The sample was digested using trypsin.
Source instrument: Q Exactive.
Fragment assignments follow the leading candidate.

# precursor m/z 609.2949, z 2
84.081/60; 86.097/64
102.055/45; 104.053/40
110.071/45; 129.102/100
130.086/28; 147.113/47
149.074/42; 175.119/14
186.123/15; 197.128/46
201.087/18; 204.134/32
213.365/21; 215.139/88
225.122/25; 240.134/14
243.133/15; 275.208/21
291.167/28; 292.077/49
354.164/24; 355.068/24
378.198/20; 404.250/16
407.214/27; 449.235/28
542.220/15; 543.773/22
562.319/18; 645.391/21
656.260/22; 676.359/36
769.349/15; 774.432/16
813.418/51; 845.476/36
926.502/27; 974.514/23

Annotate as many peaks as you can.
* 129.102 = y1-H2O
* 86.097 = immonium L/I
* 84.081 = immonium K-NH3
* 813.418 = y8
* 292.077 = b2
* 147.113 = y1
* 110.071 = immonium H
* 104.053 = immonium M
* 676.359 = y7
* 204.134 = y2
* 449.235 = y5
* 130.086 = y1-NH3
* 291.167 = y3
* 407.214 = y8²⁺
* 926.502 = y9
* 225.122 = y5²⁺
* 656.260 = b5
* 543.773 = y10²⁺
* 378.198 = y4
* 562.319 = y6
* 769.349 = b6
* 542.220 = b4
* 186.123 = y2-H2O

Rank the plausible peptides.
  MC(cam)LHNIASSGK (very strong)

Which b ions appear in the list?
b2, b4, b5 and b6.

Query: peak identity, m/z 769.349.
The ion b6 accounts for m/z 769.349: the first 6 residues (MCLHNI), charge 1+.

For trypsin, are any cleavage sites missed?
No, none.

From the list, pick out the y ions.
y1, y2, y3, y4, y5, y6, y7, y8, y9 and y10.